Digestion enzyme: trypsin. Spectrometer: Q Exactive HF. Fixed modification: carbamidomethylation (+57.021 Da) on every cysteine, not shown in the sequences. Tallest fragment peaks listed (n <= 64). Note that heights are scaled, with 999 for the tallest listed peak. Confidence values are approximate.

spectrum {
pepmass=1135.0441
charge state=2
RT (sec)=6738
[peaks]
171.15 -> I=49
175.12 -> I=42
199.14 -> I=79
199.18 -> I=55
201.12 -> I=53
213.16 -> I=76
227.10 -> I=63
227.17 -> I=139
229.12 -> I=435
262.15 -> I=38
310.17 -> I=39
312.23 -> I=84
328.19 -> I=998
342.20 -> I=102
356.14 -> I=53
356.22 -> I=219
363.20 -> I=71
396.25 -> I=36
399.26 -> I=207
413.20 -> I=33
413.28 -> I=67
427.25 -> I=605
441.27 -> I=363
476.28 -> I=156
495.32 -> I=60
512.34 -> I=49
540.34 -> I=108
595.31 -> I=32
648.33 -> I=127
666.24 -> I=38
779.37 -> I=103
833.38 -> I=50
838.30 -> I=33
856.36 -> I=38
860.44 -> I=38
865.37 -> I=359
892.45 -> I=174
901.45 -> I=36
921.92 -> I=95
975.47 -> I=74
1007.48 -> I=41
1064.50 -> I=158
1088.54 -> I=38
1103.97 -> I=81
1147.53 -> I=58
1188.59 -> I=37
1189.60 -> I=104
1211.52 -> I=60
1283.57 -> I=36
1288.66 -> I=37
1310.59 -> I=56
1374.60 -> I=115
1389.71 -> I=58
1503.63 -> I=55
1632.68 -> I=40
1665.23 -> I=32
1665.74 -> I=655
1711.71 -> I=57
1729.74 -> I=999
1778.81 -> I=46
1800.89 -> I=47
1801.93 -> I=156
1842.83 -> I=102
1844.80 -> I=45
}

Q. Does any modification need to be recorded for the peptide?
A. Yes, it has oxidation on M10.

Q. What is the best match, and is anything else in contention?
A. VEVVIPEEYM[+15.9949]GDIMGDITSR, 99%

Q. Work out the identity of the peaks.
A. 175.12 [y1]; 262.15 [y2]; 363.20 [y3]; 476.28 [y4]; 648.33 [y6]; 779.37 [y7]; 892.45 [y8]; 1007.48 [y9]; 1064.50 [y10]; 1211.52 [y11]; 1374.60 [y12]; 1503.63 [y13]; 1632.68 [y14]; 1729.74 [y15]; 865.37 [y15^2]; 1842.83 [y16]; 921.92 [y16^2]; 229.12 [b2]; 328.19 [b3]; 427.25 [b4]; 540.34 [b5]; 1665.74 [y15-CH4SO]; 1711.71 [y15-H2O]; 833.38 [y15-CH4SO^2]; 856.36 [y15-H2O^2]; 310.17 [b3-H2O]; 201.12 [a2]; 399.26 [a4]; 512.34 [a5]; 171.15 [internal-VV-CO]; 199.14 [internal-VV]; 213.16 [internal-VI]; 227.10 [internal-PE]; 312.23 [internal-VVI]; 356.14 [internal-PEE]; 441.27 [internal-EVVI]; 666.24 [internal-PEEYM[+15.9949]]

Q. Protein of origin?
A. Elongation factor G (fusA, A0ABN3ZF15), residues 606 to 625.

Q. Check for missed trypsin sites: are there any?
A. No.

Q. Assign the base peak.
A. That peak, m/z 1729.74, is y15: the last 15 residues (PEEYMGDIMGDITSR), charge 1+.